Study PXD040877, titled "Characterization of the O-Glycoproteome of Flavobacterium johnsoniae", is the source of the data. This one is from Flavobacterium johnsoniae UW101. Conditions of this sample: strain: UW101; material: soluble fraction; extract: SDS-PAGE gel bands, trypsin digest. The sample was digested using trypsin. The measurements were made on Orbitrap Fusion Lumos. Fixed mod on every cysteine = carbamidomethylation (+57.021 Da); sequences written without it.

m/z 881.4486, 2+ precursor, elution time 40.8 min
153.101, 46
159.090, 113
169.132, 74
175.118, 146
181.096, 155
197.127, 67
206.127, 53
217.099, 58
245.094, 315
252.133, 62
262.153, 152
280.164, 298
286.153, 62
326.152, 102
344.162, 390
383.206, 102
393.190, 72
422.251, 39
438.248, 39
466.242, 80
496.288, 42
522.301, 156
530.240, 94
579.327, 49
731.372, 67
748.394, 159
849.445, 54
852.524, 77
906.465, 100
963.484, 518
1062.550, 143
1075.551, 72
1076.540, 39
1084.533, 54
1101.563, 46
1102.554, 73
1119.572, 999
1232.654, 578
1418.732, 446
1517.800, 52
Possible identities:
- M(ox)PVWLGVGGTPESFIR (confidence 99%)
PTMs: oxidation on M1; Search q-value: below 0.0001; From protein: Luciferase family protein (Fjoh_3319, A5FEN1); Residues whose order the peaks leave open: M1-P2, P11-E12, S13-I15
Marked peaks: 159.090 -> imm. W, 169.132 -> PV-CO internal, 175.118 -> y1+, 181.096 -> b2-CH4SO+, 197.127 -> PV internal, 217.099 -> a2+, 245.094 -> b2+, 280.164 -> b3-CH4SO+, 286.153 -> VW internal, 326.152 -> b3-H2O+, 344.162 -> b3+, 383.206 -> PVW internal, 466.242 -> b4-CH4SO+, 496.288 -> PVWL internal, 522.301 -> y4+, 530.240 -> b4+, 579.327 -> b5-CH4SO+, 731.372 -> y6-NH3+, 748.394 -> y6+, 849.445 -> y7+, 906.465 -> y8+, 963.484 -> y9+, 1062.550 -> y10+, 1101.563 -> y11-H2O+, 1102.554 -> y11-NH3+, 1119.572 -> y11+, 1232.654 -> y12+, 1418.732 -> y13+, 1517.800 -> y14+